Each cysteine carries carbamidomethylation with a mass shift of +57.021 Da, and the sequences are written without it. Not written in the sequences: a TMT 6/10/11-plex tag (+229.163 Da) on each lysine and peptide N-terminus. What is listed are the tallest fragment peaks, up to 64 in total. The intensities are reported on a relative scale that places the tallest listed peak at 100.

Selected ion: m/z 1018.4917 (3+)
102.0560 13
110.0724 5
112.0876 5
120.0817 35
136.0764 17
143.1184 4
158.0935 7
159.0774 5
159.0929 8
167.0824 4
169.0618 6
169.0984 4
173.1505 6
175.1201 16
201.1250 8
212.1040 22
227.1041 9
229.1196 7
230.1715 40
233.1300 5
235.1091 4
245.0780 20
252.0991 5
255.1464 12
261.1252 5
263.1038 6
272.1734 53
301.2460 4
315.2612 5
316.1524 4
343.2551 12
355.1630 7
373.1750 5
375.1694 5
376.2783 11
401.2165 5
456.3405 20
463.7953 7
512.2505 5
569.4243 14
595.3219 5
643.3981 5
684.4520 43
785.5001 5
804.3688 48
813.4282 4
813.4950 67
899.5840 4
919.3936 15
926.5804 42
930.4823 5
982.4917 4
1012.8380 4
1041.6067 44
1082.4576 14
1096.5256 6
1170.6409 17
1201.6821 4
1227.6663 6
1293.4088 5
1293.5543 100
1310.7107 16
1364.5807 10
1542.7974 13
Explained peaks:
y(1) +R	175.1201
y(2) +P	272.1734
y(3) +E	401.2165
y(7)	804.3688
y(8) +D	919.3936
y(9) +Y	1082.4576
y(11) +PN	1293.5543
y(12) +A	1364.5807
b(1) +L	343.2551
b(2) +L	456.3405
b(3) +L	569.4243
b(4) +D	684.4520
b(5) +E	813.4950
b(6) +I	926.5804
b(7) +D	1041.6067
b(8) +E	1170.6409
b(9) +G	1227.6663
b(12) +TVD	1542.7974
y(1)-17	158.0935
y(2)-17	255.1464
y(4)-17	512.2505
b(10)-18	1310.7107
a(1)	315.2612
a(5)	785.5001
int. GT	159.0774
int. AP	169.0984
int. TV	201.1250
int. PN	212.1040
int. EP	227.1041
int. LD	229.1196
int. DF-28	235.1091
int. DE	245.0780
int. DF	263.1038
int. TVD	316.1524
int. QEP	355.1630
int. GTVD	373.1750
int. PNY	375.1694
immonium E	102.0560
immonium R-17	112.0876
immonium F	120.0817
immonium Y	136.0764
tag ion	230.1715
Leading candidate: LLLDEIDEGTVDFAPNYDGSMQEPR
Estimated probability: 99%
PTMs: only the fixed ones; Mass error: -0.2 ppm; Protein match: DNA topoisomerase 4 subunit A (parC, Q0K8C4); Species: Cupriavidus necator; Measured neutral mass: 3052.453 Da; Order not shown by the fragments: T10-D12, P15-N16, G19-Q22

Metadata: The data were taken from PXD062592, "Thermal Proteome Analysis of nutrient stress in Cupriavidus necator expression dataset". Organism: Cupriavidus necator H16. Experimental condition: strain: H16; material: cells. Digested with trypsin. Note that the instrument was Q Exactive. Charge deconvolution was applied to those fragments whose charge was readable.